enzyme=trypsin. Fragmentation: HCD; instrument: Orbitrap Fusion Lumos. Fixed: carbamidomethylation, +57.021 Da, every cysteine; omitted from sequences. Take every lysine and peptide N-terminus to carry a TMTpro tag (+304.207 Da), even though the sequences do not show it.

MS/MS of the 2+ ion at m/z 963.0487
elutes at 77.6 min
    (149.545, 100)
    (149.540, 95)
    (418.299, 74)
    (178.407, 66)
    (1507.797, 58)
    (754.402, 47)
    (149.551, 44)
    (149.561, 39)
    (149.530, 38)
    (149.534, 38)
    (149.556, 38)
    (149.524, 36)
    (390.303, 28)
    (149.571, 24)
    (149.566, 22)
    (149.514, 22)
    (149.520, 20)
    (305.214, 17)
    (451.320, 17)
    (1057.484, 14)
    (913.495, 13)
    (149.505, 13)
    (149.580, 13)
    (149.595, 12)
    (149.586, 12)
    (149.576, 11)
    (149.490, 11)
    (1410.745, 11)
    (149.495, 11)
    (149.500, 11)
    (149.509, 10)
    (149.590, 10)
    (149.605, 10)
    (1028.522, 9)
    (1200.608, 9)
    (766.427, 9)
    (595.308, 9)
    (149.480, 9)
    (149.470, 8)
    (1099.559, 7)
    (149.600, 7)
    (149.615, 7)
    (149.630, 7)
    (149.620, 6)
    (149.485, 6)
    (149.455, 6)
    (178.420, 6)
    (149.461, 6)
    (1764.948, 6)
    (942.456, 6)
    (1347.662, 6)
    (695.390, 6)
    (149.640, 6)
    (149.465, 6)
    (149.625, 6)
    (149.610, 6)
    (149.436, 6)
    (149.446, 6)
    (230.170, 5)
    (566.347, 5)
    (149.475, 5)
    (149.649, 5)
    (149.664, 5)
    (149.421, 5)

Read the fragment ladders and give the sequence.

Charge 2+ and m/z 963.0487 put the neutral mass of the precursor at 1924.083 Da.

y series, read from the C-terminus, beginning at water plus a proton (19.018):
y1 451.320: +432.302 = K(+304.21)
y2 566.347: +115.027 = D
y3 695.390: +129.043 = E
y4 766.427: +71.037 = A
y5 913.495: +147.068 = F
y6 1028.522: +115.027 = D
y7 1099.559: +71.037 = A
y8 1200.608: +101.049 = T
y10 1410.745: +210.137 = tentatively L/I + P, order unknown
y11 1507.797: +97.052 = P
From the last y ion to the intact peptide (MH+): 417.29 = L/I with the terminal +304.21

These steps get as far as LP[210.137 Da]TADFAEDK, leaving the gaps open. Read L as L or I.

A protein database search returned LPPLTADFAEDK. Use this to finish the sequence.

PL accounts for the 210.137 gap (calc. 210.137).
The whole peptide comes to 1924.080 Da, against 1924.083 measured.

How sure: 0.99
Fragment matches:
305.214  whole tag
390.303  a1
418.299  b1
451.320  y1
566.347  y2
595.308  internal PPLTAD
695.390  y3
754.402  y11²⁺
766.427  y4
913.495  y5
1028.522  y6
1099.559  y7
1200.608  y8
1410.745  y10
1507.797  y11